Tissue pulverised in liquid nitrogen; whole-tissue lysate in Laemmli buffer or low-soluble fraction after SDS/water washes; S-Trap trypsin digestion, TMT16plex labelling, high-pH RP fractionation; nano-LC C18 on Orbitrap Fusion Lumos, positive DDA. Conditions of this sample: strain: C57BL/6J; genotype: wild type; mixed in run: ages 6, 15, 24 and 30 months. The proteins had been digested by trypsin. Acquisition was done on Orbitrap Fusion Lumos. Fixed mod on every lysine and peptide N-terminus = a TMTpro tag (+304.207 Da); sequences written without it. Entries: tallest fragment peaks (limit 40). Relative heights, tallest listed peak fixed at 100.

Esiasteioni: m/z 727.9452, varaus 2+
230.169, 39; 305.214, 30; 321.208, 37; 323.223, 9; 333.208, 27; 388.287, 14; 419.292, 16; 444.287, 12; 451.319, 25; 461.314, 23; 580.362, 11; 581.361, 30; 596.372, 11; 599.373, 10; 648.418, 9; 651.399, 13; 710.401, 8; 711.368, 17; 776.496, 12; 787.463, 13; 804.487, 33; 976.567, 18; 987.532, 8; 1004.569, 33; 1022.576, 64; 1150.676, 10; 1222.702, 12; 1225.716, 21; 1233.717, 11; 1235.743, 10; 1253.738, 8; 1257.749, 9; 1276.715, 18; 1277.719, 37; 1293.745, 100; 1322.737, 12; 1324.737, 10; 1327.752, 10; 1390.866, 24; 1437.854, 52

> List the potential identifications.
RITEAEK
Certainty: good, 90%

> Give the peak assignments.
451.32 y1 | 580.36 y2 | 651.40 y3 | 461.31 b1 | 804.49 b4 | 1004.57 b6 | 976.57 y6-H2O | 787.46 b4-NH3 | 987.53 b6-NH3 | 776.50 a4 | 305.21 cleaved tag

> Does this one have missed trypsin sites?
1, on the C-terminal side of R1.